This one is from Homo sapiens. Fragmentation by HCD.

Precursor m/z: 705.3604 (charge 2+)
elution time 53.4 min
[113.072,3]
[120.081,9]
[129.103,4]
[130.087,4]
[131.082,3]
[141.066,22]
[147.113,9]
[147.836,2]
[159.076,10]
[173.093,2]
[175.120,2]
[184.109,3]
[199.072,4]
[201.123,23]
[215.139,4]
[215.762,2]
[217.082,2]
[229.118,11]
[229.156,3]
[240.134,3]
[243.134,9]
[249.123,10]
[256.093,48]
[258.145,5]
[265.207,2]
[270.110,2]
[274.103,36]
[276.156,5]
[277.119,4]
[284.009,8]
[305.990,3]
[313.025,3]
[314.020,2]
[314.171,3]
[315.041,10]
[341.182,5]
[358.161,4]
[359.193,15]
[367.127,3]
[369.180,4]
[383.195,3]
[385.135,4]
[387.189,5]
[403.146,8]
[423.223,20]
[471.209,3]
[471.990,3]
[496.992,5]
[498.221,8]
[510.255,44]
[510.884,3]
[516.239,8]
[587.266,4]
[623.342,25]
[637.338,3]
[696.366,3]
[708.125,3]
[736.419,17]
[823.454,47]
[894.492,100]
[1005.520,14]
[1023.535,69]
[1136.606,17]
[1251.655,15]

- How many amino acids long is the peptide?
  13 residues.

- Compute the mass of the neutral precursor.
  1408.706 Da, where the mass equals 2 times (m/z − 1.00728).

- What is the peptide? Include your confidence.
  GTDLEASLLSFEK
Conf.: 0.99

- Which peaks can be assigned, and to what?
  y1 147.113, y2 276.156, y3 423.223, y4 510.255, y5 623.342, y6 736.419, y7 823.454, y8 894.492, y9 1023.535, y10 1136.606, y11 1251.655, b2 159.076, b3 274.103, b4 387.189, b5 516.239, b6 587.266, y1-H2O 129.103, y1-NH3 130.087, y2-H2O 258.145, y9-H2O 1005.520, b2-H2O 141.066, b3-H2O 256.093, b4-H2O 369.180, b5-H2O 498.221, a2 131.082, a4 359.193, parent-H2O^2 696.366, internal-TD-H2O 199.072, internal-SL 201.123, internal-LE-CO 215.139, internal-TD 217.082, internal-DL 229.118, internal-LE 243.134, internal-FE-CO 249.123, internal-FE 277.119, internal-LEA 314.171, internal-DLE 358.161, immonium F 120.081

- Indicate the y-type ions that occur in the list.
  y1, y2, y3, y4, y5, y6, y7, y8, y9, y10 and y11.

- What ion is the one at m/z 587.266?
  What appears at m/z 587.266 is b6, namely the first 6 residues (GTDLEA), charge 1+.

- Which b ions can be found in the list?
  b2, b3, b4, b5 and b6.